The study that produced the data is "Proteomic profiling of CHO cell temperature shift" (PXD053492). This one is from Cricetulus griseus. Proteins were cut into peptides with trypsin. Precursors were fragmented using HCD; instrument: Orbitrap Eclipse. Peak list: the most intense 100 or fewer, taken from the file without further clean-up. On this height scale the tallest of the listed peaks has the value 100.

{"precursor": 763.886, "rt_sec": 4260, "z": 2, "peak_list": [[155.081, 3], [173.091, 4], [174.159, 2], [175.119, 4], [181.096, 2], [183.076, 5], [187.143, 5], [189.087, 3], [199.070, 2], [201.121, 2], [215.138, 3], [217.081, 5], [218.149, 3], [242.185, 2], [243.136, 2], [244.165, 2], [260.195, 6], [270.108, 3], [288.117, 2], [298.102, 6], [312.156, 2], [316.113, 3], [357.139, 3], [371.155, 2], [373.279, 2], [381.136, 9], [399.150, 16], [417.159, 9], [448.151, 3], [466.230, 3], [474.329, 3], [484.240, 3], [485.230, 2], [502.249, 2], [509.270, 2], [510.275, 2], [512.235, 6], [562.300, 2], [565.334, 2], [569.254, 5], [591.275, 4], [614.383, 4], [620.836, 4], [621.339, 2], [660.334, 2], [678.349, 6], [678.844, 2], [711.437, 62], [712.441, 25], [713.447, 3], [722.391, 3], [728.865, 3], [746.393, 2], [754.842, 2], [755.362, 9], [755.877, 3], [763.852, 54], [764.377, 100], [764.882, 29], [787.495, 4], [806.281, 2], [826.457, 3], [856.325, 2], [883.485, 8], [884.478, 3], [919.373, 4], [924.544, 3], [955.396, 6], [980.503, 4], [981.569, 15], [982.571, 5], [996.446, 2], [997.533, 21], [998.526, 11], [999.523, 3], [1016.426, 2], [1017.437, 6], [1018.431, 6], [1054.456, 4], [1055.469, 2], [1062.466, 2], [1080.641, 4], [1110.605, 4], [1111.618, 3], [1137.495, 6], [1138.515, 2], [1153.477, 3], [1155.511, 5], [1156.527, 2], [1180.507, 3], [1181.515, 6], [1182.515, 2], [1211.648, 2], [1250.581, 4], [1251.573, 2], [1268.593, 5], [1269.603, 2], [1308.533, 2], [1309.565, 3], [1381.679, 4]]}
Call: EADTINGDPPSLGIK
Estimated probability: 0.99
PTMs: none
Backbone bonds with an ion: 8 of 14
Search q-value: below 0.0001
Taxon: Cricetulus griseus
Measured neutral mass: 1525.757 Da
Fragment matches:
mz,ion
711.437,y7
712.441,y7 isotope
997.533,y10
399.150,b4-H2O
755.362,parent-NH3++
417.159,b4
883.485,y9
512.235,b5-H2O
260.195,y2
298.102,b3-H2O
183.076,b2-H2O
217.081,internal DT
187.143,internal TI-CO
1110.605,y11
173.091,a2
614.383,y6
980.503,y10-NH3
270.108,internal GDP
713.447,y7 2nd isotope
215.138,internal TI
189.087,internal DT-CO
1111.618,y11 isotope
826.457,y8
316.113,b3
565.334,internal PPSLGI
1211.648,y12
199.070,internal DT-H2O
288.117,a3
201.121,internal SL
242.185,y2-H2O